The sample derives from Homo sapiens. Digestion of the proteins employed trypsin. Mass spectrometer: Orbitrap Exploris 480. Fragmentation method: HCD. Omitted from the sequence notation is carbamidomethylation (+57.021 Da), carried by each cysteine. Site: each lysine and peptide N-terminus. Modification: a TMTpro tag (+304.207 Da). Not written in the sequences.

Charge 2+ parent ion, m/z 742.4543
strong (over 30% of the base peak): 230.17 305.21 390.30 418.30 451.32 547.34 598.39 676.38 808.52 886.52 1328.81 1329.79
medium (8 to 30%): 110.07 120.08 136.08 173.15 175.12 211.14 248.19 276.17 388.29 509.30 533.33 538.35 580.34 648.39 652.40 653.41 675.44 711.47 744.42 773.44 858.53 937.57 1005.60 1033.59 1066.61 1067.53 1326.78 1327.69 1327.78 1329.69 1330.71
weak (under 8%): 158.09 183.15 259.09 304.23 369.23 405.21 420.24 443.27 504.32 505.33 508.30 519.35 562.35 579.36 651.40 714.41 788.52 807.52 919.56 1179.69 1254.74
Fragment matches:
mz,ion
120.08,imm F
183.15,int. PL-CO
211.14,int. PL
259.09,int. EE
305.21,whole tag
390.30,a1
418.30,b1
451.32,y1
519.35,a2
547.34,b2
598.39,y2
648.39,a3
676.38,b3
711.47,y3
773.44,b4
808.52,y4
858.53,a5
886.52,b5
919.56,y5-H2O
937.57,y5
1005.60,a6
1033.59,b6
1066.61,y6
Possible sequences:
  LEEPLFK, 50%
  IEEPLFK, 50%
Measured neutral mass: 1482.894 Da